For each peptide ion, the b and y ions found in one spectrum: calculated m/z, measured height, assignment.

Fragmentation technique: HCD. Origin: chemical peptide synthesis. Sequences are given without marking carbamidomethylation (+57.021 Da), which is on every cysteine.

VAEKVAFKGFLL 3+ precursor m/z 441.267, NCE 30
132.102	100	y1
171.113	50	b2
245.186	17	y2
300.155	10	b3
428.250	52	b4
511.823	18	y9 2+
527.319	16	b5
539.308	10	b10 2+
577.371	17	y5
598.356	19	b6
611.863	25	y11 2+
724.439	17	y6
745.424	17	b7
795.476	35	y7
873.519	9	b8
894.545	31	y8

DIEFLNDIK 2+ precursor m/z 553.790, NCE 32
147.113	30	y1
229.118	59	b2
260.197	30	y2
358.161	19	b3
375.224	19	y3
489.267	37	y4
505.229	4	b4
602.351	41	y5
749.419	63	y6
878.462	100	y7

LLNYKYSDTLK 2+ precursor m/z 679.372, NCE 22
147.113	22	y1
227.175	25	b2
260.197	6	y2
341.218	30	b3
361.245	43	y3
504.282	12	b4
509.266	3	y8 2+
563.304	11	y5
566.288	100	y9 2+
622.830	34	y10 2+
632.377	9	b5
726.367	40	y6
795.440	6	b6
854.462	27	y7
882.472	2	b7
997.499	34	b8
1017.525	23	y8
1098.547	6	b9
1131.568	31	y9
1211.631	17	b10

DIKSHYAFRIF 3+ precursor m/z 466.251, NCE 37
166.086	14	y1
229.118	6	b2
279.170	5	y2
291.156	4	b5 2+
357.213	2	b3
372.687	1	b6 2+
435.271	13	y3
444.245	4	b4
477.253	42	y7 2+
520.769	15	y8 2+
581.304	16	b5
582.340	44	y4
584.817	28	y9 2+
653.377	100	y5
816.440	78	y6
953.499	14	y7
1040.531	15	y8

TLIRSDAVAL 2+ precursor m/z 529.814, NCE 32
132.102	42	y1
203.139	47	y2
215.139	6	b2
343.695	2	b6 2+
379.214	5	b7 2+
428.748	1	b8 2+
484.324	4	b4
686.383	25	b6
731.405	2	y7
757.420	95	b7
844.489	10	y8
856.489	100	b8
927.526	43	b9

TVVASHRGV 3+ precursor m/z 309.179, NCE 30
201.123	8	b2
234.638	21	y4 2+
278.154	33	y5 2+
313.672	33	y6 2+
331.209	13	y3
363.206	8	y7 2+
468.268	25	y4
555.300	81	y5
626.337	100	y6
725.405	10	y7